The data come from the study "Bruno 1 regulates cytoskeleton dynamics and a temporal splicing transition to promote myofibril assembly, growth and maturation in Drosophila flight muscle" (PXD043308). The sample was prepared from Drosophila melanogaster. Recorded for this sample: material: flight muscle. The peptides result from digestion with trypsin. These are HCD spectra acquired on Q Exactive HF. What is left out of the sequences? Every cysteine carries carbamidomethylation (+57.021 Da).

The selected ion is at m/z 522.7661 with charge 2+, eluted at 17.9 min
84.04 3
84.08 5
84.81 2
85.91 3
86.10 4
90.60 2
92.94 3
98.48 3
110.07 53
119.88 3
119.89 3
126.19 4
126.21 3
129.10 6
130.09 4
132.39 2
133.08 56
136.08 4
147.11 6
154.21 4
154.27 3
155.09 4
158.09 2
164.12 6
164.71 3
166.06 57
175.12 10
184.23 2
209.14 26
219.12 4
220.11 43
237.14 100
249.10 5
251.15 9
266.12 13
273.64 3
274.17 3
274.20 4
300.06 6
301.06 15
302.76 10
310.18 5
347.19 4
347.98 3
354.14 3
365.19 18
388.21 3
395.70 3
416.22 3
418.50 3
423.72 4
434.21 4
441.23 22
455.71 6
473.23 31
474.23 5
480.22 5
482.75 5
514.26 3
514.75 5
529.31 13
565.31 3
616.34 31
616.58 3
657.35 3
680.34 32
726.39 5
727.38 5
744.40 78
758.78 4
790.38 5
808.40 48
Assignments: 175.12: y1, 480.22: y4, 680.34: y6, 808.40: y7, 473.23: y8++, 237.14: b2, 365.19: b3, 565.31: b5, 158.09: y1-NH3, 529.31: y5-CH4SO, 616.34: y6-CH4SO, 744.40: y7-CH4SO, 790.38: y7-H2O, 395.70: y7-H2O++, 441.23: y8-CH4SO++, 219.12: b2-H2O, 347.19: b3-H2O, 434.21: b4-H2O, 209.14: a2, 514.26: p-NH3++, 266.12: internal-HQ, 84.04: imm. Q-NH3, 86.10: imm. L/I, 110.07: imm. H
Hits:
- VHQSISM(ox)AR - 0.98
PTMs: oxidation on M7; Precursor error: -0.5 ppm; Explained intensity: 59%; Protein: Glutathione S-transferase S1 (GstS1, P41043); Location: 107-115; Protein's organism: Drosophila melanogaster; Precursor neutral mass: 1043.518 Da; Order not shown by the fragments: S4-I5, S6-A8